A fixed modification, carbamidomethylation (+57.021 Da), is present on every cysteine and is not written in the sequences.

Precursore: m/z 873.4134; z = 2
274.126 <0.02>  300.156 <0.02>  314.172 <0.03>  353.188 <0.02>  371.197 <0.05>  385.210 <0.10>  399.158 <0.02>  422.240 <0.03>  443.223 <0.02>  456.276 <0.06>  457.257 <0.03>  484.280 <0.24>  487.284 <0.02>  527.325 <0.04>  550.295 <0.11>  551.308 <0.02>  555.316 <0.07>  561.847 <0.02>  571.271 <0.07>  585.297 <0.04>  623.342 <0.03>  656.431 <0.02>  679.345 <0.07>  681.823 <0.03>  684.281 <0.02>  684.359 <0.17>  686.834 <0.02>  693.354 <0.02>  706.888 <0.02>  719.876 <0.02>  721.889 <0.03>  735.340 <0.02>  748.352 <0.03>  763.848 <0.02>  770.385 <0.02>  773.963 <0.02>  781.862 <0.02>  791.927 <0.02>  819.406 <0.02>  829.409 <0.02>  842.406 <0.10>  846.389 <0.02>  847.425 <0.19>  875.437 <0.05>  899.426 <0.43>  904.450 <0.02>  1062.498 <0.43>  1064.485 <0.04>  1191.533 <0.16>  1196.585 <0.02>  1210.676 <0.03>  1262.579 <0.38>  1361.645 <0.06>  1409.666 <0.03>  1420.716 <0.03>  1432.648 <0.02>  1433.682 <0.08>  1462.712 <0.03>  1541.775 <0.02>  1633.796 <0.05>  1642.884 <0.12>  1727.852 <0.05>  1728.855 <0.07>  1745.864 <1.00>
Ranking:
#1 IAEAVAEYGYEQGFAK (confidence 0.90)
Chemical formula: C80H116N18O26
Precursor error: -10.6 ppm
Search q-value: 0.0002
Peak identities: [(300.16, "int EAV"), (314.17, "b3"), (371.20, "int AEAV"), (385.21, "b4"), (422.24, "y4"), (484.28, "b5"), (527.33, "a6"), (550.30, "y5"), (555.32, "b6"), (679.35, "y6"), (684.36, "b7"), (829.41, "b8-H2O"), (842.41, "y7"), (847.43, "b8"), (899.43, "y8"), (904.45, "b9"), (1062.50, "y9"), (1191.53, "y10"), (1262.58, "y11"), (1361.65, "y12")]

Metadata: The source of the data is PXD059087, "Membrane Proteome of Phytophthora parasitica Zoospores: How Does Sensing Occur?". Organism of origin: Phytophthora nicotianae. Experimental condition: material: zoospore flagella membrane fraction; time: zoospore stage; medium: V8 liquid medium, then 2% water agar for 7 days, zoospores released in water; extract: membrane-enriched (Mem-PER), SDS-PAGE gel band in-gel tryptic digest. The protein sample was treated with trypsin for digestion. Instrument used: timsTOF Pro.